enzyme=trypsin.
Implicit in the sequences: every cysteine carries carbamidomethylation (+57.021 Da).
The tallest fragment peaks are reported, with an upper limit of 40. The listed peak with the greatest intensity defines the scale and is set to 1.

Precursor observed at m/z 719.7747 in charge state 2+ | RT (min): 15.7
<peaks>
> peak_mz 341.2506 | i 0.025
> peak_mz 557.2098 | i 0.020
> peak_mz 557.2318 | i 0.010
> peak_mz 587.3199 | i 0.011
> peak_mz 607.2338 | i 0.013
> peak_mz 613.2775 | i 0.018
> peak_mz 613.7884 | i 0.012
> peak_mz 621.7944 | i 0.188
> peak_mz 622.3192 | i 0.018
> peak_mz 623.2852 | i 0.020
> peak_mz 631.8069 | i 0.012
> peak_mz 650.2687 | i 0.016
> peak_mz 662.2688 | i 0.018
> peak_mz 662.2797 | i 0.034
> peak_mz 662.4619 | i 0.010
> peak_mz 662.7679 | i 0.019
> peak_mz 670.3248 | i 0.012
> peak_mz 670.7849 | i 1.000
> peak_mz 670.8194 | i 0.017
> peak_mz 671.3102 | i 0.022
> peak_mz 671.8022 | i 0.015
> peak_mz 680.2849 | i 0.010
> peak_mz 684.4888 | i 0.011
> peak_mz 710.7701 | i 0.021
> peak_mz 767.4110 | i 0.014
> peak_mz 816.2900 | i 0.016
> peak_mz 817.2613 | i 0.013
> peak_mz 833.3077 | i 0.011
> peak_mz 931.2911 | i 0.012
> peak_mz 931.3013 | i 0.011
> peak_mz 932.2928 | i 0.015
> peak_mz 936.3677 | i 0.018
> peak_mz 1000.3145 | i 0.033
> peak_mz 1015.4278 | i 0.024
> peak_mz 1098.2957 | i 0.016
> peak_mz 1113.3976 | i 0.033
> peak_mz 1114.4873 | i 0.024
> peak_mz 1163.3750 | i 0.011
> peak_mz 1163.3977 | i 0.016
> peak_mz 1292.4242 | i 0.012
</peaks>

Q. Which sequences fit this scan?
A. KVLS(+79.97)DS(+79.97)EDEEK (prob. 0.99)

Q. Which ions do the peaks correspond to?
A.
- 341.2506: b3
- 557.2098: y9-H3PO4^2
- 623.2852: b5
- 670.7849: precursor-H3PO4^2
- 710.7701: precursor-H2O^2
- 833.3077: y7-H3PO4
- 931.2911: y7
- 936.3677: b8-H3PO4
- 1000.3145: y8-H3PO4
- 1098.2957: y8
- 1113.3976: y9-H3PO4
- 1163.3977: b9
- 1292.4242: b10

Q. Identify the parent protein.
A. PH-interacting protein (PHIP, Q8WWQ0), residues 1278 to 1288.

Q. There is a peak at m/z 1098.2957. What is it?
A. That's y8 at m/z 1098.2957, in other words the last 8 residues (SDSEDEEK), charge 1+.

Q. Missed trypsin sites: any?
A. 1; cleavage was missed after K1.

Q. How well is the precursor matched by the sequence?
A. The m/z should be 719.7730 in theory, so the error is +2.4 ppm.